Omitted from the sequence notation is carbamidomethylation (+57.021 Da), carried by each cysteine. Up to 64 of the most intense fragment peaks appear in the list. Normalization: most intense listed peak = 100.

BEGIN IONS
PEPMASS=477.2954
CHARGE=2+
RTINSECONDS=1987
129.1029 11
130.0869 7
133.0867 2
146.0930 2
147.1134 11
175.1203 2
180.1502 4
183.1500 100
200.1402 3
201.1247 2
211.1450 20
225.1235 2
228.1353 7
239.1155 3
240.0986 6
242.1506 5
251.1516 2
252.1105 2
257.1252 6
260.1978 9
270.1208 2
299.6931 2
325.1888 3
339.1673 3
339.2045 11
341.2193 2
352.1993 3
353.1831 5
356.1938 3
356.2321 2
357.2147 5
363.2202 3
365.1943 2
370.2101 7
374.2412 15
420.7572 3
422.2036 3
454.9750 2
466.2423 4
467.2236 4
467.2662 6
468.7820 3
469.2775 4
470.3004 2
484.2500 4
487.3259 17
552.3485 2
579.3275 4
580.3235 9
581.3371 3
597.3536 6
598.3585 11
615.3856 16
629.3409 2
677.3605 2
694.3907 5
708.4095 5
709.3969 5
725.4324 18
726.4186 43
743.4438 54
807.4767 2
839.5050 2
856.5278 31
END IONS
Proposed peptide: PIQQLNLK (very strong, 99%)
Modifications: none | Chemical formula: C43H76N12O12 | Mass error: +6.0 ppm | Cleavages seen: 7 of 7 | Source protein: Fermitin family homolog 3 (FERMT3, Q86UX7) | Residues: 398-405 | Organism: Homo sapiens | Measured neutral mass: 952.576 Da
Fragment matches:
a_2+	183.1500
y_6+	743.4438
y_6-NH3+	726.4186
y_7+	856.5278
b_2+	211.1450
y_4+	487.3259
y_5+	615.3856
y_3+	374.2412
y_5-NH3+	598.3585
y_1+	147.1134
b_3+	339.2045
y_1-H2O+	129.1029
y_2+	260.1978
internal LN	228.1353
y_1-NH3+	130.0869
internal IQQ	370.2101
internal QQ	257.1252
b_4+	467.2662
y_3-NH3+	357.2147
internal IQ	242.1506
b_6+	694.3907
internal QQLN	484.2500
internal QLNL	469.2775
internal QLN	356.1938
internal LN-CO	200.1402
precursor-NH3++	468.7820
y_4-NH3+	470.3004
y_3-H2O+	356.2321
y_7-NH3+	839.5050
b_6-NH3+	677.3605
internal LNL	341.2193
b_7+	807.4767

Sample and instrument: This sample is of Homo sapiens origin. These are HCD spectra.